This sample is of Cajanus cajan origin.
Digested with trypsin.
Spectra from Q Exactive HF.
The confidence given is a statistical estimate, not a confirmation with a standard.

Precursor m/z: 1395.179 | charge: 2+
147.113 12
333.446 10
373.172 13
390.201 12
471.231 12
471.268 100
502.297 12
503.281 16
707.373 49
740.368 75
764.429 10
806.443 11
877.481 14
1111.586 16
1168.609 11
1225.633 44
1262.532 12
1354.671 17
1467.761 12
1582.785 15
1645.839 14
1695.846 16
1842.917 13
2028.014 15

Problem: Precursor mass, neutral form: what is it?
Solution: Evaluating 2 × (m/z − 1.00728) gives 2788.343 Da.

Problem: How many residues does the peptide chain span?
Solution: 28 residues long.

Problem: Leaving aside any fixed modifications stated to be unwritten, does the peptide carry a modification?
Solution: Negative.

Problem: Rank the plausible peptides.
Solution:
- SVGSTGMAAGQFLDLEGGPHAVGFIQDK (firm)

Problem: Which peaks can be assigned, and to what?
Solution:
m/z 147.11: y1+
m/z 390.20: y3+
m/z 503.28: y4+
m/z 707.37: y6+
m/z 806.44: y7+
m/z 877.48: y8+
m/z 1111.59: y10+
m/z 1168.61: y11+
m/z 1225.63: y12+
m/z 1354.67: y13+
m/z 1467.76: y14+
m/z 1582.79: y15+
m/z 1842.92: y17+
m/z 2028.01: y19+
m/z 373.17: y3-NH3+